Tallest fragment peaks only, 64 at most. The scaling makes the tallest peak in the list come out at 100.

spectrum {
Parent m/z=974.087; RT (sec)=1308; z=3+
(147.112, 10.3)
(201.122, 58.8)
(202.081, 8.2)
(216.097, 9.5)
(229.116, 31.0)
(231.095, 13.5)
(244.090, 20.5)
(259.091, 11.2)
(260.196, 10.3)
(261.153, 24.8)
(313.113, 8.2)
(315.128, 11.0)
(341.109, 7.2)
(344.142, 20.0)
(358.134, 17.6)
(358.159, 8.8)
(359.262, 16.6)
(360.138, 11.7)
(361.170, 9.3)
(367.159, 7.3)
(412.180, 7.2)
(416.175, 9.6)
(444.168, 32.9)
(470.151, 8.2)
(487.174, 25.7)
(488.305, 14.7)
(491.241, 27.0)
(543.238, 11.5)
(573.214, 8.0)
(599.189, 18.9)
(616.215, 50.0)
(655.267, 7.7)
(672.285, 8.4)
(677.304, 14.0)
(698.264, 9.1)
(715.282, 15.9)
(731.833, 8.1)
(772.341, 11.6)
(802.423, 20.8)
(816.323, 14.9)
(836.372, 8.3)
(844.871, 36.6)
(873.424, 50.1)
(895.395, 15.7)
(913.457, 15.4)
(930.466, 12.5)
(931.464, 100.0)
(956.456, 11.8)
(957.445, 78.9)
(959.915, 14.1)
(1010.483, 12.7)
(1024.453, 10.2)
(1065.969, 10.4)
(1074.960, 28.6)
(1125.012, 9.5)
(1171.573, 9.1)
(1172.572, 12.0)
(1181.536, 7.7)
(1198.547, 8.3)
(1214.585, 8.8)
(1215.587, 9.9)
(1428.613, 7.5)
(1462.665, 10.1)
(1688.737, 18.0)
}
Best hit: DLDQSNVTEETPEGEEHHPVADTENK (90%)
Formula: C119H182N34O52
Protein match: SERPINE1 mRNA-binding protein 1 (SERBP1, Q8NC51)
Residues: 248-273
Organism: Homo sapiens
Observed mass: 2919.239 Da
Order taken from the database: D1-L2, Q4-V7, T8-E9, P12-H17, P19-V20, A21-D22, T23-E24
Assignments: a(2)+ = 201.122 | y(8)+ = 873.424 | y(15)++ = 844.871 | b(2)+ = 229.116 | y(19)++ = 1074.960 | y(4)+ = 491.241 | y(2)+ = 261.153 | b(3)+ = 344.142 | y(15)+ = 1688.737 | y(16)++ = 895.395 | y(17)++ = 959.915 | y(6)+ = 677.304 | y(9)+ = 1010.483 | int TEE = 360.138 | b(7)+ = 772.341 | y(1)+ = 147.112 | b(6)-H2O+ = 655.267

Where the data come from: The specimen is from Homo sapiens. Experimental condition: clinical group: histologically normal; time: adult; material: monocytes; extract: basic reversed-phase peptide fractionation; method: basic reversed-phase fractionation, LTQ Orbitrap Elite; fraction: 05. The data were collected using HCD fragmentation.